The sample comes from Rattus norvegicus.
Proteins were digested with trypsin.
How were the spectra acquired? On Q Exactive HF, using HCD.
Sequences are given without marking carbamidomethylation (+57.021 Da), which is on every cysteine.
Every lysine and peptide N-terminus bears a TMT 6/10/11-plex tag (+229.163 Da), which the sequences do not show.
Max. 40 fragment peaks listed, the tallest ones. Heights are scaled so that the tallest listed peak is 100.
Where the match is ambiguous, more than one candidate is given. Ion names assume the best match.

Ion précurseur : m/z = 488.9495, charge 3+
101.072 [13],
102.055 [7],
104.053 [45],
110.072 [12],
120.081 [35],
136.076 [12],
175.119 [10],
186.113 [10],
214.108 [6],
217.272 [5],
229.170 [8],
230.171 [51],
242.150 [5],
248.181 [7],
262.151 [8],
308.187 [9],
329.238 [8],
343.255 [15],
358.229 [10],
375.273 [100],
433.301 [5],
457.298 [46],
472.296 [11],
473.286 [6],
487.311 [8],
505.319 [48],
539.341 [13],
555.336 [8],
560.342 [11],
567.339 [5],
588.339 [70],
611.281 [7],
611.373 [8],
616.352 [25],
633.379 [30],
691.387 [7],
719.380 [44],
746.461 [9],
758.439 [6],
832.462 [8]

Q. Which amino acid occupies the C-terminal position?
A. Lysine (K)

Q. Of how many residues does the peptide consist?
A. It contains 8 residues.

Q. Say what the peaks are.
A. 505.319 y2 +EK, 633.379 y3 +Q, 746.461 y4 +L, 329.238 b1 +V, 457.298 b2 +Q, 588.339 b3 +M, 719.380 b4 +M, 832.462 b5 +L, 487.311 y2-18, 616.352 y3-17, 308.187 y3-18(2+), 560.342 a3, 691.387 a4, 242.150 int(LQ), 101.072 Imm-Q, 102.055 Imm-E, 104.053 Imm-M, 230.171 cleaved tag

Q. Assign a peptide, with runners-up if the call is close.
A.
- VQMMLQEK [confident]

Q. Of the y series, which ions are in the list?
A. y2, y3 and y4.